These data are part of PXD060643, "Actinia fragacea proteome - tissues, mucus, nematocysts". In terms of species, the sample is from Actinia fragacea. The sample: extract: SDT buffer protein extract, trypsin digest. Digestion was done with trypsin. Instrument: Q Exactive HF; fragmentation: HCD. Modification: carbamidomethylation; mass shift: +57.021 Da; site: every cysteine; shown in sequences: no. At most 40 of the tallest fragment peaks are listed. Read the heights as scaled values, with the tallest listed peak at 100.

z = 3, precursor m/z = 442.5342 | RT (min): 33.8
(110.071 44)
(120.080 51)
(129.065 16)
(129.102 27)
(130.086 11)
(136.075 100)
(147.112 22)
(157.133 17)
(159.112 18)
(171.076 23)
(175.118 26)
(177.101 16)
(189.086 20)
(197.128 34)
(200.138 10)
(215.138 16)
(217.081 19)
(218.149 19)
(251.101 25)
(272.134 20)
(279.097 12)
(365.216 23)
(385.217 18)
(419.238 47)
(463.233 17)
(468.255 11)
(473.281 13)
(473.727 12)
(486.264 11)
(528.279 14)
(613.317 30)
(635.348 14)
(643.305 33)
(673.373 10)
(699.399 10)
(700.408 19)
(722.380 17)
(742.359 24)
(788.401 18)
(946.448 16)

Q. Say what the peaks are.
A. 175.118 = y1, 419.238 = y3, 613.317 = y5, 742.359 = y6, 946.448 = y8, 473.727 = y8^2, 217.081 = b2, 189.086 = a2, 251.101 = DY-CO internal, 279.097 = DY internal, 110.071 = imm(H), 120.080 = imm(F), 136.075 = imm(Y)

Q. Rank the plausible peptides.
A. TDYGFEGHPFR (prob. 99%)

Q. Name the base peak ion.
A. Ion imm(Y) is the peak at m/z 136.075: the immonium ion of tyrosine.

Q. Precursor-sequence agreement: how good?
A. The m/z should be 442.5352 in theory, so the error is -2.2 ppm.

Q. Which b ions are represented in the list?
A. b2.